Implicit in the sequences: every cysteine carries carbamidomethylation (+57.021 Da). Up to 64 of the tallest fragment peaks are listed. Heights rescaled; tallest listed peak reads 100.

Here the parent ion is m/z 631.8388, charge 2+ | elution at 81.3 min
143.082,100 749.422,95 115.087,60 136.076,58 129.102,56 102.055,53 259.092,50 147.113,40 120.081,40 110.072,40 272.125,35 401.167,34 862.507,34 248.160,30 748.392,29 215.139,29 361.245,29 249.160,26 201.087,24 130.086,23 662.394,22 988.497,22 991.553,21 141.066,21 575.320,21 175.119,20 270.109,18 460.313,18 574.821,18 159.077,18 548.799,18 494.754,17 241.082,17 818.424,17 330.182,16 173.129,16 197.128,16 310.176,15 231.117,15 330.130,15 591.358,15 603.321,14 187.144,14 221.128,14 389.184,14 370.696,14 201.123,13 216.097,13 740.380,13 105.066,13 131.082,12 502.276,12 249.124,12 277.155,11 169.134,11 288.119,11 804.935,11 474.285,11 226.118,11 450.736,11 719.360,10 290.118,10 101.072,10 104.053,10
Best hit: AAEEISAMVLTK
Confidence: 99%
Chemical formula: C54H95N13O19S
Calculated mass: 1261.6588 Da
Intensity explained: 47%
Precursor neutral mass: 1261.663 Da
Order not fixed by the main ion series: none
Peak labels:
143.082,100(b2) 749.422,95(y7) 115.087,60(a2) 136.076,58(unknown) 129.102,56(y1-H2O) 102.055,53(imm. E) 259.092,50(unknown) 147.113,40(y1) 120.081,40(unknown) 110.072,40(unknown) 272.125,35(b3) 401.167,34(b4) 862.507,34(y8) 248.160,30(y2) 748.392,29(unknown) 215.139,29(unknown) 361.245,29(y3) 249.160,26(unknown) 201.087,24(unknown) 130.086,23(y1-NH3) 662.394,22(y6) 988.497,22(unknown) 991.553,21(y9) 141.066,21(unknown) 575.320,21(unknown) 175.119,20(unknown) 270.109,18(unknown) 460.313,18(y4) 574.821,18(unknown) 159.077,18(unknown) 548.799,18(unknown) 494.754,17(unknown) 241.082,17(unknown) 818.424,17(unknown) 330.182,16(unknown) 173.129,16(unknown) 197.128,16(unknown) 310.176,15(unknown) 231.117,15(unknown) 330.130,15(int. AEE) 591.358,15(y5) 603.321,14(unknown) 187.144,14(unknown) 221.128,14(unknown) 389.184,14(int. SAMV) 370.696,14(unknown) 201.123,13(unknown) 216.097,13(unknown) 740.380,13(unknown) 105.066,13(unknown) 131.082,12(unknown) 502.276,12(unknown) 249.124,12(unknown) 277.155,11(unknown) 169.134,11(unknown) 288.119,11(unknown) 804.935,11(unknown) 474.285,11(unknown) 226.118,11(unknown) 450.736,11(unknown) 719.360,10(unknown) 290.118,10(int. SAM) 101.072,10(unknown) 104.053,10(imm. M)

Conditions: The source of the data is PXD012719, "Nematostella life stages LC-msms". The biological material was derived from Nematostella vectensis. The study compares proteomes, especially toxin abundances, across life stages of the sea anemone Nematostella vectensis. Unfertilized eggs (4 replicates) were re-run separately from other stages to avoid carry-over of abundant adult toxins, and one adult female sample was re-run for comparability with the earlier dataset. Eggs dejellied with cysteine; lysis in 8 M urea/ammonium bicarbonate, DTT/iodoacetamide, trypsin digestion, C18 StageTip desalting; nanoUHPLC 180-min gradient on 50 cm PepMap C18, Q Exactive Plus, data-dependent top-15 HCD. Digested with trypsin. Fragmentation used: HCD.